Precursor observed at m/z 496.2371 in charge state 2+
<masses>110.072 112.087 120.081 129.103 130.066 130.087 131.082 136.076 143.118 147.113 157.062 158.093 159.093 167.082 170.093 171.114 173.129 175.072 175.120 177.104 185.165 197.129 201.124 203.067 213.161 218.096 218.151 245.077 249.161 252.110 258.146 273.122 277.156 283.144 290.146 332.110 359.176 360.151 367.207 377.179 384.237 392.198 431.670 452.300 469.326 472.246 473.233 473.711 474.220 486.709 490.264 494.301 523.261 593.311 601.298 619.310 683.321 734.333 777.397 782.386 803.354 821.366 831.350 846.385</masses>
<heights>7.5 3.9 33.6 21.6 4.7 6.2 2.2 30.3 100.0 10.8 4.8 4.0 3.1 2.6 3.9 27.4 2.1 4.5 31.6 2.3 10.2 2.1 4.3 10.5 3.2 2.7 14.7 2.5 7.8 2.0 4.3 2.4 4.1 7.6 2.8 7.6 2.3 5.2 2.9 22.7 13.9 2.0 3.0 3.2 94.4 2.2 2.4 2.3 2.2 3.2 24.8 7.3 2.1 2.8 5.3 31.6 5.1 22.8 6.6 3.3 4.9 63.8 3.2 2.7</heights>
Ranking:
1. GLSDEISDR, probability 99%
Elemental formula: C39H66N12O18
Mass error: -2.2 ppm
Backbone bonds with an ion: 7 of 8
Fragment ions: 112.087 R-NH3 immonium; 143.118 a2; 158.093 y1-NH3; 171.114 b2; 173.129 int(LS-CO); 175.072 int(SD-CO); 175.120 y1; 201.124 int(LS); 203.067 int(SD); 245.077 int(DE); 258.146 b3; 273.122 y2-NH3; 290.146 y2; 332.110 int(SDE); 360.151 y3-NH3; 377.179 y3; 473.233 y4-NH3; 490.264 y4; 601.298 y5-H2O; 619.310 y5; 734.333 y6; 803.354 y7-H2O; 821.366 y7

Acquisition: The proteins underwent trypsin digestion. Ion dissociation was performed by HCD.